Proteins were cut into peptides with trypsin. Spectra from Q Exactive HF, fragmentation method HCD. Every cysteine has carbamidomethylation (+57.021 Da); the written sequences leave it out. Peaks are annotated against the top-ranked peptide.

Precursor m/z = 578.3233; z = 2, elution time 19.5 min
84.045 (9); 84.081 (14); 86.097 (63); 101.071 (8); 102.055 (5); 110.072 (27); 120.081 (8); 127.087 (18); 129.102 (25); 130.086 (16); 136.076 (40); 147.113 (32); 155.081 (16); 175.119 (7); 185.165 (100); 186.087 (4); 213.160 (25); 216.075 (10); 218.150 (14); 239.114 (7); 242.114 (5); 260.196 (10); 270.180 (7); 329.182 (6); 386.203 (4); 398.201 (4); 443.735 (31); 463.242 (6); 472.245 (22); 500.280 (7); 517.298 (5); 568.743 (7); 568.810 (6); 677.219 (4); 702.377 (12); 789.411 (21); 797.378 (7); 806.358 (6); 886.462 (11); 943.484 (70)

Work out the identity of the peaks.
147.11,y1
260.20,y2
517.30,y4
702.38,y6
789.41,y7
886.46,y8
443.74,y8++
943.48,y9
472.25,y9++
213.16,b2
270.18,b3
129.10,y1-H2O
130.09,y1-NH3
386.20,y7-H2O++
463.24,y9-H2O++
185.17,a2
127.09,internal GP-CO
155.08,internal GP
186.09,internal GQ
242.11,internal GPS
84.05,imm E-H2O
84.08,imm K-NH3
86.10,imm L/I
101.07,imm Q
102.06,imm E

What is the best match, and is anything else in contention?
VIGPSGQQEIK - 0.99

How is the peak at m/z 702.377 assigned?
Peak at m/z 702.377, assigned y6: the last 6 residues (GQQEIK), charge 1+.

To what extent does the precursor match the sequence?
Error in ppm: +2.2 (calculated m/z 578.3220).

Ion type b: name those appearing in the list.
b2 and b3.